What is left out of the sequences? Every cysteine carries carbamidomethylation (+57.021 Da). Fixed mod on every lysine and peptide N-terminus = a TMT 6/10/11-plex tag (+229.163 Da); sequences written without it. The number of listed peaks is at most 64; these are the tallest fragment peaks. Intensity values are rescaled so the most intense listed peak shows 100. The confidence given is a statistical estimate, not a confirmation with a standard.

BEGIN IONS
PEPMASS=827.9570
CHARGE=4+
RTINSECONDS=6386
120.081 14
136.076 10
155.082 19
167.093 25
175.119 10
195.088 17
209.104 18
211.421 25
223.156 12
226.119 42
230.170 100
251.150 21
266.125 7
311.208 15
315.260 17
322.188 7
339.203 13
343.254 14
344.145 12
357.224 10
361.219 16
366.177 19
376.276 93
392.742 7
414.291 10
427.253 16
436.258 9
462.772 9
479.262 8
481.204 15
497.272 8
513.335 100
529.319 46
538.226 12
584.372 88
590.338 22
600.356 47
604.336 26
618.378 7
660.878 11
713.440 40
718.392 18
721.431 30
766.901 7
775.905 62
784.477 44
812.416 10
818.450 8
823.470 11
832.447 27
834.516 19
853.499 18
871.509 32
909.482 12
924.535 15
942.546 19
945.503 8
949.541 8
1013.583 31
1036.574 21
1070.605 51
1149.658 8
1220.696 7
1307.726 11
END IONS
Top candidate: IADALASAAGHLDDLPGALSALSDLHAHK
Certainty: 99%
PTMs: only the fixed ones
Chemical formula: C140[13C]8H240N38[15N]2O45
Calculated monoisotopic mass: 3307.7930 Da
Precursor error: +1.8 ppm
Explained intensity: 87%
From protein: Alpha-globin (Hbat1, A8DUV1)
Residues: 63-91
Interpreted peaks:
  513.335 y2
  230.170 whole tag
  376.276 y1
  584.372 y3
  775.905 b14(2+)
  1070.605 b10
  600.356 b4
  529.319 b3
  784.477 b6
  226.119 internal PGA
  713.440 b5
  871.509 b7
  1013.583 b9
  721.431 y4
  832.447 b15(2+)
  604.336 b11(2+)
  167.093 internal GH-CO
  1036.574 y7
  251.150 internal HL
  834.516 y5
  942.546 b8
  155.082 internal PG
  366.177 internal HLD
  718.392 b13(2+)
  209.104 internal HA
  853.499 b7-H2O
  195.088 internal GH
  315.260 a1
  361.219 y4(2+)
  481.204 internal HLDD
  924.535 b8-H2O
  343.254 b1
  339.203 internal LPGA
  344.145 internal LDD
  909.482 b17(2+)
  223.156 internal HL-CO
  823.470 y14(2+)
  1307.726 y10
  660.878 b12(2+)
  414.291 b2
  1149.658 y8
  949.541 y6
  497.272 internal PGALSA
  1220.696 y9
  266.125 internal AGH
  766.901 b14-H2O(2+)
  322.188 internal LHA

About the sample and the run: Taxonomy: Mus musculus. Experimental condition: material: liver. Proteolysis: trypsin. Data acquired on Q Exactive HF.